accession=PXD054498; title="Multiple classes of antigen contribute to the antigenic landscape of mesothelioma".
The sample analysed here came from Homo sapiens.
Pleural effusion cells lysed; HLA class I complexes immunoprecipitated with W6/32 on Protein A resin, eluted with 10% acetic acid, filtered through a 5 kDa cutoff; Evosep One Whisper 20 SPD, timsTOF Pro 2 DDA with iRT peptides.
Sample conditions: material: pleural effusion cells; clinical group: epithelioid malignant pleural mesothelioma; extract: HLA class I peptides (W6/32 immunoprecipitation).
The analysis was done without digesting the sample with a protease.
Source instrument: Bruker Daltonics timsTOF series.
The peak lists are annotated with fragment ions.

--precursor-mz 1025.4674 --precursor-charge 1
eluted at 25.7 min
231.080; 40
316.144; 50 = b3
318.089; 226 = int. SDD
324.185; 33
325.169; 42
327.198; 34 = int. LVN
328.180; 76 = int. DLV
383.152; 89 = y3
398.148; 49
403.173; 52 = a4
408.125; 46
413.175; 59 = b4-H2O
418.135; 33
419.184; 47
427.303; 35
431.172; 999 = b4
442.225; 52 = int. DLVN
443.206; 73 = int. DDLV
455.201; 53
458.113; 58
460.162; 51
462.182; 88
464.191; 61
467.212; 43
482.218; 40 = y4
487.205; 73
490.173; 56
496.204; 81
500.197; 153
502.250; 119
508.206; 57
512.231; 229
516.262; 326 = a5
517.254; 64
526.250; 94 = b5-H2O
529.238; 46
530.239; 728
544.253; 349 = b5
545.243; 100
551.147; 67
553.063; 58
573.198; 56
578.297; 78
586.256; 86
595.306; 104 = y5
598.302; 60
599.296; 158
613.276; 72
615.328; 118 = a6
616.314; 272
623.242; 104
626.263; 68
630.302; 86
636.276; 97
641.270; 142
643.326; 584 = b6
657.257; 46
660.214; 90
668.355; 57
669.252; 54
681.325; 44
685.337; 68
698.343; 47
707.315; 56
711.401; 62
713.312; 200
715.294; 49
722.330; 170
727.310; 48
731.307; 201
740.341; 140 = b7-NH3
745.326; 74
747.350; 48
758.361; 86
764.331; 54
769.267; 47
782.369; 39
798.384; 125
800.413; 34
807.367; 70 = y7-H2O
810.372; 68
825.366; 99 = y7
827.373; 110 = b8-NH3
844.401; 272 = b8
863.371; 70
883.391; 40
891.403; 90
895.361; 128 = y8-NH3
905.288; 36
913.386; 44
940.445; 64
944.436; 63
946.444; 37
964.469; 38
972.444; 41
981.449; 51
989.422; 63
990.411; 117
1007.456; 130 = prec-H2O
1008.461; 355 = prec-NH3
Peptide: ISDDLVNSY (prob. 0.99)
Monoisotopic mass: 1024.4713 Da
Mass error: -10.9 ppm
Explained intensity: 42%
Backbone bonds with an ion: 6 of 8
From protein: Retinoblastoma-like protein 2 (RBL2, Q08999)
Location: 218-226
Organism: Homo sapiens
Measured neutral mass: 1024.460 Da
Residues the ladder does not order: I1-S2, N7-S8